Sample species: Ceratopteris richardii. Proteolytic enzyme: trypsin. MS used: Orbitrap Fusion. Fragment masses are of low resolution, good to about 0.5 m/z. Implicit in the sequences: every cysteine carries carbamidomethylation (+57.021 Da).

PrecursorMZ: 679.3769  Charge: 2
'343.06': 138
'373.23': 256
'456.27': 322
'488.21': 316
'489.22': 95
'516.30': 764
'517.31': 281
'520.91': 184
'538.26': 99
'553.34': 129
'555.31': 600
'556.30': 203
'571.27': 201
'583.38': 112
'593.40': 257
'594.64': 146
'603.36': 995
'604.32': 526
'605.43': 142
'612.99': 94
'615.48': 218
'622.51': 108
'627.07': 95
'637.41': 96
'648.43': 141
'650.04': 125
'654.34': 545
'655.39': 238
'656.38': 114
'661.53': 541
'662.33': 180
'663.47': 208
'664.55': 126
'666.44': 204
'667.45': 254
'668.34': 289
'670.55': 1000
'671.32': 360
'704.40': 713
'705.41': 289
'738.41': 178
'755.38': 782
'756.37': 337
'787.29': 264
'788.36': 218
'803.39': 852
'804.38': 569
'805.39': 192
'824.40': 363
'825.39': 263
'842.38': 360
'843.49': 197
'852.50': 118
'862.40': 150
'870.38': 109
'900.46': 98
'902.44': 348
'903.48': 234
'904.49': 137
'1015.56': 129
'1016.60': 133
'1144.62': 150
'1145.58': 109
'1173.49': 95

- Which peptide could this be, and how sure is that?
  NVELVVTSPLMR - 0.99

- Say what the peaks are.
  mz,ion
670.55,parent-18(2+)
603.36,y5
803.39,y7
755.38,b7
516.30,y4
704.40,y6
555.31,b5
804.38,y7 isotope
654.34,b6
604.32,y5 isotope
824.40,b8-18
842.38,b8
902.44,y8
756.37,b7 isotope
456.27,b4
705.41,y6 isotope
517.31,y4 isotope
655.39,b6 isotope
903.48,y8 isotope
556.30,b5 isotope
843.49,b8 isotope
738.41,b7-17
1144.62,y10
343.06,b3
1015.56,y9
1145.58,y10 isotope
622.51,y11(2+)
538.26,b5-17
637.41,b6-17

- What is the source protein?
  Phosphoglycerate mutase-like protein 1 (KP509_16G045300, A0A8T2T1N0), residues 73 to 84.